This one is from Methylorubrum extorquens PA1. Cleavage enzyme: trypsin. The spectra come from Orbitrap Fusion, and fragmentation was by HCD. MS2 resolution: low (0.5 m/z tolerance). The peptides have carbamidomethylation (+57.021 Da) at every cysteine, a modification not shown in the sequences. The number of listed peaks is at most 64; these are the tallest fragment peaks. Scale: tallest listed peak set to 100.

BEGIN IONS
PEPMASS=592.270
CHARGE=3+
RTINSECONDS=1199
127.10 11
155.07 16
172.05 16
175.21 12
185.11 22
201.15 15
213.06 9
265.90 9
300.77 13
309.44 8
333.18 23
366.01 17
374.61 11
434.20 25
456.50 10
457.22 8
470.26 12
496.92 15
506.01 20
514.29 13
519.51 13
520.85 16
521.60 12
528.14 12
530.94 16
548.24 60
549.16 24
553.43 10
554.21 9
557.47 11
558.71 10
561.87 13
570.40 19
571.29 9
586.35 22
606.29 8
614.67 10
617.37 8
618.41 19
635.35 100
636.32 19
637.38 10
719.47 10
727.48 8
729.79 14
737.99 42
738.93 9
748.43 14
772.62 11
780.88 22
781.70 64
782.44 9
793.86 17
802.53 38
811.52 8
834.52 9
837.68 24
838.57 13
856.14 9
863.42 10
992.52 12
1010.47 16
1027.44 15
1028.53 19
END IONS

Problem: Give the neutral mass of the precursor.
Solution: The calculation (m/z − 1.00728) × 3 returns 1773.788 Da.

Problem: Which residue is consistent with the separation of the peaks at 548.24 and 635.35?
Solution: Gap of 87.11 observed, consistent with residue mass 87.03 for serine (S).

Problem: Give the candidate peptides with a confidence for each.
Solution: GNENRPDEDLSNTGTR
Probability: 99%

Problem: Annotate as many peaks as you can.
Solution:
  155.07 b2-NH3
  172.05 b2
  175.21 y1
  333.18 y3
  434.20 y4
  496.92 y9++
  514.29 b9++
  548.24 y5
  549.16 y5 iso1
  561.87 b10-H2O++
  586.35 p-H2O+++
  635.35 y6
  636.32 y6 iso1
  737.99 y13++
  748.43 y7
  802.53 y14++
  863.42 y8
  992.52 y9
  1027.44 b9